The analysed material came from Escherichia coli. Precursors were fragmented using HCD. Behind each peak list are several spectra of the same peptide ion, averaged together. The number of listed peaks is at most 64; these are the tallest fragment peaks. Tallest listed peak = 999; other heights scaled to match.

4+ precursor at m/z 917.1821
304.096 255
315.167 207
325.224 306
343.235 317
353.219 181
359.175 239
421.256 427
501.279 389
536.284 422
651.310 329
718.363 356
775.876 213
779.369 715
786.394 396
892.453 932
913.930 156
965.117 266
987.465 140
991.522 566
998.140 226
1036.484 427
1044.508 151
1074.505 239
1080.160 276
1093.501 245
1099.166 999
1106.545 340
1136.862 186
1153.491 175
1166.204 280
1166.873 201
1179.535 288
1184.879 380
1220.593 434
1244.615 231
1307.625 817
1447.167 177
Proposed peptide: IGSLGMDVYENERDLFFEDKSNDVIQDDVFR (firm)
Calculated mass: 3664.6992 Da
Bonds covered: 21 of 30
Stretches of unproven order: G2-S3, Y9-N11, E12-L15, F17-E18, V29-R31
Explained peaks: y27(3+) at 1099.166, y7 at 892.453, y11 at 1307.625, y6 at 779.369, y8 at 991.522, y10 at 1220.593, y25(3+) at 1036.484, y3 at 421.256, y4 at 536.284, y30(3+) at 1184.879, y12(2+) at 718.363, y9 at 1106.545, y5 at 651.310, b11 at 1179.535, y26(3+) at 1080.160, y23(3+) at 965.117, GMD internal at 304.096, y24(3+) at 998.140, y13(2+) at 775.876, GSLG internal at 315.167, y28(3+) at 1136.862, b4-H2O at 353.219, y23(2+) at 1447.167, y15(2+) at 913.930, y16(2+) at 987.465